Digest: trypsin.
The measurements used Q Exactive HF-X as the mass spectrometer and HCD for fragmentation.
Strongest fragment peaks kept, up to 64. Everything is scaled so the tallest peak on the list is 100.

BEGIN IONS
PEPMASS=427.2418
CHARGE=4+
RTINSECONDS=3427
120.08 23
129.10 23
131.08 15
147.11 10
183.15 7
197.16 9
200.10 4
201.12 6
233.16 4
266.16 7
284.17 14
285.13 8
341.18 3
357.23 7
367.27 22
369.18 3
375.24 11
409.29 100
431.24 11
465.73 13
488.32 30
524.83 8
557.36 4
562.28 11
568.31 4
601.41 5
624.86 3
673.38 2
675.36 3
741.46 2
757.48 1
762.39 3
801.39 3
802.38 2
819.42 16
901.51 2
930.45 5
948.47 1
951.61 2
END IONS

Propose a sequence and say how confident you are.
KFVLLSAQGSLMFHK
Assignment confidence: 99%

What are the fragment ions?
120.08 (immonium F); 129.10 (y1-H2O); 147.11 (y1); 200.10 (internal AQ); 201.12 (internal LS); 266.16 (y2-H2O); 284.17 (y2); 285.13 (internal FH); 357.23 (b3-H2O); 375.24 (b3); 431.24 (y3); 465.73 (y8-NH3^2+); 488.32 (b4); 562.28 (y4); 601.41 (b5); 675.36 (y5); 741.46 (b7-H2O); 762.39 (y6); 819.42 (y7); 930.45 (y8-NH3)

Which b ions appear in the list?
b3, b4 and b5.

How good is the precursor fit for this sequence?
Referenced to the computed m/z of 427.2419, the error is -0.3 ppm.